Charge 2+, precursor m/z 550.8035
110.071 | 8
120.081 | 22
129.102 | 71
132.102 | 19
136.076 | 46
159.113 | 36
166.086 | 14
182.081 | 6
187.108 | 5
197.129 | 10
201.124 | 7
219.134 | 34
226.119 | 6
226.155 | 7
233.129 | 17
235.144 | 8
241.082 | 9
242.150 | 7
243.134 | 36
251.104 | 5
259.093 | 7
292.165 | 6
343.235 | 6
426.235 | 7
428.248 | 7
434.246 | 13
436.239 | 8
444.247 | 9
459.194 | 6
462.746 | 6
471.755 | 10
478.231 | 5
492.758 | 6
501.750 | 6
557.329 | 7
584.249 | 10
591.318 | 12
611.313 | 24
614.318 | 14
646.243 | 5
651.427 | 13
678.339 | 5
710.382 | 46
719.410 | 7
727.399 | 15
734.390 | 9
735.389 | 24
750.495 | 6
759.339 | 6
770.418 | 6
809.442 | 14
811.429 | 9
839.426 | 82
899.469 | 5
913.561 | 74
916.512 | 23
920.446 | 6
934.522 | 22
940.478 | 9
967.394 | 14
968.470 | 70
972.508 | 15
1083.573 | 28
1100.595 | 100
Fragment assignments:
132.102,y1 +I
219.134,y2 +S
809.442,y7
972.508,y8 +Y
292.165,b2 +KY
478.231,b4 +AD
719.410,b6 +KI
201.124,y2-H2O
1100.595,parent
136.076,imm(Y)
Possible sequences:
* KYADKIYSI, probability 90%
Modifications: none
Molecular formula: C52H81N11O15
Monoisotopic mass: 1099.5914 Da
Precursor error: +1.0 ppm
Intensity explained: 22%
Cleavages seen: 6 of 8
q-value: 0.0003
From protein: Glutamate carboxypeptidase 2 (FOLH1, Q04609)
Position in protein: 606-614
Protein's organism: Homo sapiens
Neutral mass: 1099.592 Da

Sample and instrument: Sample organism: Homo sapiens. Experimental condition: material: primary tumor tissue (large intestine); clinical group: colorectal adenocarcinoma; extract: HLA class I peptides (W6/32 immunoprecipitation). Take into account that no protease digestion was applied to these peptides. Data acquired on Orbitrap Ascend.